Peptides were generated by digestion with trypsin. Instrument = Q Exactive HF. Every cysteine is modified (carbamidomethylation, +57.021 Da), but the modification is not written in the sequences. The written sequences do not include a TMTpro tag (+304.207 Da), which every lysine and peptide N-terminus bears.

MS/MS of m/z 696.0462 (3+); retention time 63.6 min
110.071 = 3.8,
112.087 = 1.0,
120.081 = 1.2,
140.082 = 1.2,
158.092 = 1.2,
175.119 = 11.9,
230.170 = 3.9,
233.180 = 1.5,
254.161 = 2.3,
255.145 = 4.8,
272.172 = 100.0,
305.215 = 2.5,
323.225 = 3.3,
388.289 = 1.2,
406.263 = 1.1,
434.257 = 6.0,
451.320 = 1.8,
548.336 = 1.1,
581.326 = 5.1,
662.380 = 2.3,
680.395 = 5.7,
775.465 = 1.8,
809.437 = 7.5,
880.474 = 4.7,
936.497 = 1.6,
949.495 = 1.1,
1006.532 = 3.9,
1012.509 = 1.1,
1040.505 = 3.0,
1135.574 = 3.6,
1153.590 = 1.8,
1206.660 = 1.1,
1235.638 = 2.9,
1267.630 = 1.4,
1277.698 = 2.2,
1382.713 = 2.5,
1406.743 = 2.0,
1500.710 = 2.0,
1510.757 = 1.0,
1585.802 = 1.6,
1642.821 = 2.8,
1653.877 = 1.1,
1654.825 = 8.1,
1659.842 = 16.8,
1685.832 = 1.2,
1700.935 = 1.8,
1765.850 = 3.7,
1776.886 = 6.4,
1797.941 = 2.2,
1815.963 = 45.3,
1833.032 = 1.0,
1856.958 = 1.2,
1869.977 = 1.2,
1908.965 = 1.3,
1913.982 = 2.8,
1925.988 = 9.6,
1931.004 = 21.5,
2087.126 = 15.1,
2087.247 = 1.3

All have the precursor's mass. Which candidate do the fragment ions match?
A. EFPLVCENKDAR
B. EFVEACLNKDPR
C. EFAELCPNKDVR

The answer is B. Ion types: b and y; matched: 3 for A, 13 for B and 3 for C.

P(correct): 99%
Fragment ions: 112.09 [R-NH3 immonium]; 120.08 [F immonium]; 158.09 [y1-NH3]; 175.12 [y1]; 254.16 [y2-H2O]; 255.15 [y2-NH3]; 272.17 [y2]; 305.22 [tag ion]; 406.26 [a1]; 434.26 [b1]; 548.34 [int KD]; 581.33 [b2]; 662.38 [b3-H2O]; 680.40 [b3]; 775.47 [int LNKD]; 809.44 [b4]; 880.47 [b5]; 1012.51 [a6]; 1040.51 [b6]; 1135.57 [b7-H2O]; 1153.59 [b7]; 1206.66 [y7]; 1267.63 [b8]; 1277.70 [y8]; 1406.74 [y9]; 1797.94 [b10-NH3]